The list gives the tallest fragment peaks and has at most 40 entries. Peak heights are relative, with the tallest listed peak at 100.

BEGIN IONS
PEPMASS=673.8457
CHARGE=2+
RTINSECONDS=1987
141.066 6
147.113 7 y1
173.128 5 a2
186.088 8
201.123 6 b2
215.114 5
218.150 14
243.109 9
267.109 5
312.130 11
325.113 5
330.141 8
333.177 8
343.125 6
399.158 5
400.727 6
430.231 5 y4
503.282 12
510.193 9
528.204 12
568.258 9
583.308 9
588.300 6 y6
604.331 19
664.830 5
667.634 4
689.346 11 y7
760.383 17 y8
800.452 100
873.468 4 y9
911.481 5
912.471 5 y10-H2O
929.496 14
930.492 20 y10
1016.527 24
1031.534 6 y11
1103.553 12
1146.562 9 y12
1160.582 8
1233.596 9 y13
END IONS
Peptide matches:
* ISDTGLATGTGPEK	0.99
Calculated mass: 1345.6725 Da
Explained intensity: 25%
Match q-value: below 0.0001
Protein's organism: Bos taurus
Neutral mass: 1345.677 Da
Stretches of unproven order: G9-T10, G11-E13

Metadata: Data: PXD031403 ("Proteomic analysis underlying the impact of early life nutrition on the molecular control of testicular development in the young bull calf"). The origin of the sample is Bos taurus. Conditions of this sample: material: testes parenchyma. For digestion, trypsin was used. Note that the data were acquired on Q Exactive with HCD fragmentation.